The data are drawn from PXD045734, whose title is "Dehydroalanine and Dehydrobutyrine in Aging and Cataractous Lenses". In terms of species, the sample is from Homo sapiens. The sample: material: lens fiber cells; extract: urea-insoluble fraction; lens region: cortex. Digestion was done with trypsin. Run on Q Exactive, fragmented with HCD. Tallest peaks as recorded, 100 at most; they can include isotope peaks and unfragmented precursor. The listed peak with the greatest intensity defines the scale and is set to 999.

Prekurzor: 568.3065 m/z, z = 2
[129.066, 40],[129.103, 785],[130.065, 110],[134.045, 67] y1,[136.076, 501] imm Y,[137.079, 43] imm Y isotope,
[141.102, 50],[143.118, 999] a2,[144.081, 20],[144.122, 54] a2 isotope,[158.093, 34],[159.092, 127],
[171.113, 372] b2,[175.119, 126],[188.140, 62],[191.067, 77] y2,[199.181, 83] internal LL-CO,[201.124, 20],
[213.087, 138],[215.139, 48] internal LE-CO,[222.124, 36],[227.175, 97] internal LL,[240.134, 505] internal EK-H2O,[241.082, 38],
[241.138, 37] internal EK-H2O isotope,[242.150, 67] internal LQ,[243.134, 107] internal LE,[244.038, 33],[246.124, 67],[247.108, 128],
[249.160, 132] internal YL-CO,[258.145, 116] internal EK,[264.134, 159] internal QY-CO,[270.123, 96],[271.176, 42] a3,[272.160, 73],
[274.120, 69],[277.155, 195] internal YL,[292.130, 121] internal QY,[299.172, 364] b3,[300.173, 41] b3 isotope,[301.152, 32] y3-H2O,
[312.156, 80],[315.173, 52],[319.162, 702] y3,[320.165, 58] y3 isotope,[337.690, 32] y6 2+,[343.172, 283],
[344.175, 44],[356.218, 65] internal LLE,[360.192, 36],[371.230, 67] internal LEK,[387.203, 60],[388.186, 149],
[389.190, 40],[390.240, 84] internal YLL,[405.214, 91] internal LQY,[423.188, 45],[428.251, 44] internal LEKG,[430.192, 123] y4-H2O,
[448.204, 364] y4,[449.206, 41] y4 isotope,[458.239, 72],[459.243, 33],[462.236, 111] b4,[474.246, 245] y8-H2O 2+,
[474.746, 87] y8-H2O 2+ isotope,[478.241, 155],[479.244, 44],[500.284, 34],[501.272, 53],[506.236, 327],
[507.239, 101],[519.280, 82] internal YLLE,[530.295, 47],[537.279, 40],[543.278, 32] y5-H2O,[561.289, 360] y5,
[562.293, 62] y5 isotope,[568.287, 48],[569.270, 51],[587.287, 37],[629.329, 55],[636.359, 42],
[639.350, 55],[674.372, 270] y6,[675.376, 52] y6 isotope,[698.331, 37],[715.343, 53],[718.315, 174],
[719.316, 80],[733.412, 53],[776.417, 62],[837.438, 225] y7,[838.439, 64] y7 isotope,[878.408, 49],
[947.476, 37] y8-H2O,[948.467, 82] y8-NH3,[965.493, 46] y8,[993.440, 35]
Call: GLQYLLEKGD (0.99)
PTMs: none | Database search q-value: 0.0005 | Organism: Homo sapiens | Observed mass: 1134.598 Da | Cleavage: one end was not made by the enzyme